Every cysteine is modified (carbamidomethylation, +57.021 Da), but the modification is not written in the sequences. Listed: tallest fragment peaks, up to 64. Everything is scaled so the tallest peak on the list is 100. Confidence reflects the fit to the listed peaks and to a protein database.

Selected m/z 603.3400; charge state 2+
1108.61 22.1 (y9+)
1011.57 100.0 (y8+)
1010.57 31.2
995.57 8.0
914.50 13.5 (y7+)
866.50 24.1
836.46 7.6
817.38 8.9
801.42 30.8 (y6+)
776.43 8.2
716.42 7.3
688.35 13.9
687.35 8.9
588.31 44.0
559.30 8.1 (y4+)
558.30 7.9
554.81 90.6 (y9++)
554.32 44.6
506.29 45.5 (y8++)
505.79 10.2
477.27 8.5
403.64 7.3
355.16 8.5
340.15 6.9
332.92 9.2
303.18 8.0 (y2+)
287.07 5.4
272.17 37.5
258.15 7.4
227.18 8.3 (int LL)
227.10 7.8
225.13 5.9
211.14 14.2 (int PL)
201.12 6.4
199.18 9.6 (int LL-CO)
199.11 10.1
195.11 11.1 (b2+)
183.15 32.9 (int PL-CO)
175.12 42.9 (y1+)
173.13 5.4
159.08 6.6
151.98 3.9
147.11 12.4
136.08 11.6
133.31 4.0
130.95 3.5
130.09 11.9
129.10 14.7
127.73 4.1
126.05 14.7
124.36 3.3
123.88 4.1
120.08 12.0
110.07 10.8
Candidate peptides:
#1 PPPLLQ[Deamidated]QQQR, highly likely
Modified residues: deamidation on Q6
Elemental formula: C53H88N16O16
Monoisotopic mass: 1204.6564 Da
Protein: CUGBP Elav-like family member 5 (CELF5, Q8N6W0)
Measured neutral mass: 1204.665 Da
Order taken from the database: L5-Q6

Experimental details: Sampled organism(s): Homo sapiens. Dissociation method: HCD.